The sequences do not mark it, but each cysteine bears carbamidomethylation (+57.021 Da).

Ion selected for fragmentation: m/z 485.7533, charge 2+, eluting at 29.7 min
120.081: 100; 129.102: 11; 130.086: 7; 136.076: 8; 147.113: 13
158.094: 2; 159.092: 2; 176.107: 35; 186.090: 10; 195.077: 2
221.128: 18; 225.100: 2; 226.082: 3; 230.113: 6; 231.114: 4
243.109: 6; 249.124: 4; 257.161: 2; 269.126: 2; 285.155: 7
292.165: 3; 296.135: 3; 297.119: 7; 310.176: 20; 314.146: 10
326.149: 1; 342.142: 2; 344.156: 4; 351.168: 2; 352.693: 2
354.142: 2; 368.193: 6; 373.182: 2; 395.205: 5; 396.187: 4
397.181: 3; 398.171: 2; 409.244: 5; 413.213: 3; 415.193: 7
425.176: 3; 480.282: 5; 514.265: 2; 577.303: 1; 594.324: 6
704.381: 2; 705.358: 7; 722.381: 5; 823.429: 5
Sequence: FTQNAVYK
Certainty: 0.99
Modifications: none
Formula: C45H67N11O13
Calculated mass: 969.4920 Da
Precursor error: +0.1 ppm
Explained intensity: 71%
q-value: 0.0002
Protein: Conserved domain protein (TDE_1664, Q73M46)
Peak assignments: immonium F 120.08, y1-H2O+ 129.10, y1-NH3+ 130.09, immonium Y 136.08, y1+ 147.11, a2+ 221.13, int(TQ) 230.11, b2-H2O+ 231.11, int(QN) 243.11, b2+ 249.12, int(NAV) 285.16, y2-H2O+ 292.17, y2+ 310.18, int(QNA) 314.15, int(TQN) 344.16, y3+ 409.24, int(QNAV) 413.21, int(TQNA) 415.19, y4+ 480.28, y5-NH3+ 577.30, y5+ 594.32, y6-NH3+ 705.36, y6+ 722.38, y7+ 823.43

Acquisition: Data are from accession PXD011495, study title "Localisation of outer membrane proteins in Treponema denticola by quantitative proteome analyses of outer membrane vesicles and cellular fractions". The sample was obtained from Treponema denticola ATCC 35405. Sample details: strain: ATCC 35405. Proteins were proteolysed with trypsin. Run on Q Exactive.